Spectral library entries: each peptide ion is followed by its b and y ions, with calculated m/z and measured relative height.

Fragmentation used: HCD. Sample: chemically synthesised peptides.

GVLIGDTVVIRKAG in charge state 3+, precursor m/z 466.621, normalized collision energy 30
147.076	0.020 y2
157.097	0.210 b2
270.181	0.260 b3
275.171	0.030 y3
322.216	0.030 y6²⁺
371.750	0.060 y7²⁺
422.274	0.150 y8²⁺
431.272	0.090 y4
479.788	0.100 y9²⁺
508.298	1.000 y10²⁺
544.357	0.220 y5
564.840	0.600 y11²⁺
621.382	0.310 y12²⁺
643.425	0.410 y6
742.493	0.170 y7
843.541	0.110 y8
958.568	0.040 y9
1015.589	0.310 y10

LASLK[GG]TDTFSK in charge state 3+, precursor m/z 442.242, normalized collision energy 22
147.113	0.030 y1
185.128	0.410 b2
234.145	0.060 y2
272.160	0.040 b3
314.195	0.070 b5²⁺
349.671	0.040 y6²⁺
381.213	0.070 y3
385.245	0.010 b4
422.232	0.050 b7²⁺
470.740	0.280 y7²⁺
482.261	0.190 y4
527.282	0.110 y8²⁺
570.798	1.000 y9²⁺
597.288	0.340 y5
606.317	0.630 y10²⁺
627.382	0.030 b5
698.336	0.480 y6
940.473	0.120 y7

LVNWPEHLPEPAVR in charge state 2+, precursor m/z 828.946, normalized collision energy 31
175.119	0.090 y1
213.160	0.180 b2
327.203	0.430 b3
442.277	0.280 y4
459.761	0.070 y8²⁺
513.282	0.050 b4
524.283	0.010 y9²⁺
572.809	0.230 y10²⁺
665.849	0.160 y11²⁺
668.373	0.690 y6
722.870	0.110 y12²⁺
772.404	0.050 y13²⁺
781.457	0.230 y7
876.436	0.070 b7
918.516	0.170 y8
989.520	0.070 b8
1047.558	0.100 y9
1144.611	1.000 y10
1215.616	0.030 b10
1330.690	0.070 y11
1444.733	0.060 y12

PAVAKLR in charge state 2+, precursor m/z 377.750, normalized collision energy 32
169.097	0.620 b2
175.119	0.450 y1
244.171	0.030 y4²⁺
268.166	0.090 b3
288.203	0.070 y2
293.705	0.060 y5²⁺
329.224	0.070 y6²⁺
339.203	0.020 b4
416.298	0.140 y3
487.335	0.680 y4
586.404	0.860 y5
657.441	1.000 y6

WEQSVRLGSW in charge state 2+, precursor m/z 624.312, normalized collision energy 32
205.097	0.170 y1
292.129	0.110 y2
316.129	0.230 b2
349.151	0.010 y3
444.188	0.040 b3
462.235	0.010 y4
618.336	0.210 y5
717.404	0.160 y6
786.389	0.070 b6
804.436	0.570 y7
899.473	0.020 b7
932.495	1.000 y8
956.495	0.050 b8
1043.527	0.200 b9
1061.537	0.540 y9

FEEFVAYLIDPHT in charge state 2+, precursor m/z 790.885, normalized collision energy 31
257.124	0.210 y2
277.118	0.540 b2
348.190	0.040 y6²⁺
354.177	1.000 y3
406.161	0.480 b3
469.204	0.170 y4
553.229	0.120 b4
582.288	0.110 y5
652.298	0.030 b5
695.372	0.150 y6
723.335	0.040 b6
858.436	0.180 y7
886.398	0.010 b7
929.473	0.270 y8
999.482	0.010 b8
1028.541	0.110 y9
1175.609	0.040 y10
1304.652	0.040 y11

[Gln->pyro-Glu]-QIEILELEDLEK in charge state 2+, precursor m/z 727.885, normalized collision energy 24
147.113	0.070 y1
225.123	0.080 b2
276.155	0.060 y2
354.166	0.440 b3
389.239	0.030 y3
467.250	0.900 b4
494.763	0.040 y8²⁺
504.266	0.160 y4
551.306	0.080 y9²⁺
580.334	0.410 b5
615.827	0.040 y10²⁺
633.309	0.320 y5
709.377	0.260 b6
746.393	0.600 y6
822.461	0.080 b7
875.436	0.860 y7
951.503	0.030 b8
988.520	1.000 y8
1066.530	0.010 b9
1101.604	0.100 y9

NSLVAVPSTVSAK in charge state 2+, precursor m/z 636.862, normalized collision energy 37
147.113	0.040 y1
202.082	0.310 b2
218.150	0.030 y2
305.182	0.230 y3
315.166	0.640 b3
345.195	0.010 y7²⁺
404.250	0.090 y4
414.235	0.070 b4
485.272	0.050 b5
505.298	0.070 y5
592.330	0.060 y6
689.383	1.000 y7
788.451	0.200 y8
859.488	0.350 y9
958.557	0.210 y10
1071.641	0.030 y11

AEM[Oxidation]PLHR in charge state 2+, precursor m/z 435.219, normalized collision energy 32
175.119	0.280 y1
201.087	0.320 b2
261.661	0.090 y4²⁺
312.178	0.130 y2
335.179	0.090 y5²⁺
348.122	0.050 b3
425.262	0.080 y3
522.315	1.000 y4
669.350	0.130 y5
798.393	0.010 y6

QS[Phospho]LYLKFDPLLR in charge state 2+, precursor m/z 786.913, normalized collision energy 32
175.119	0.100 y1
288.203	0.010 y2
444.769	0.040 y7²⁺
498.340	1.000 y4
501.311	0.040 y8²⁺
582.842	0.030 y9²⁺
613.367	0.110 y5
639.384	0.030 y10²⁺
760.435	0.350 y6
888.530	0.330 y7
1001.614	0.200 y8
1164.678	0.110 y9
1277.762	0.020 y10

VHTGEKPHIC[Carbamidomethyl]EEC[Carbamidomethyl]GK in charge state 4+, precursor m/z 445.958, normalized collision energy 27
147.113	0.100 y1
204.134	0.160 y2
237.135	0.580 b2
338.182	0.080 b3
364.165	0.540 y3
391.644	0.080 y6²⁺
443.730	0.380 b8²⁺
448.186	0.080 y7²⁺
493.208	0.320 y4
515.566	0.380 y13³⁺
516.716	0.080 y8²⁺
524.246	0.140 b5
561.252	1.000 y14³⁺
565.242	0.500 y9²⁺
622.250	0.260 y5
629.289	0.080 y10²⁺
709.330	0.060 b12²⁺
722.321	0.080 y12²⁺
772.845	0.060 y13²⁺
782.281	0.440 y6
895.365	0.060 y7

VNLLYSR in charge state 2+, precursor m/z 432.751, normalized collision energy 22
175.119	0.030 y1
214.119	0.880 b2
262.151	0.110 y2
326.195	0.050 y5²⁺
327.203	0.340 b3
383.216	0.040 y6²⁺
425.214	1.000 y3
440.287	0.050 b4
538.298	0.770 y4
651.382	1.000 y5
765.425	0.390 y6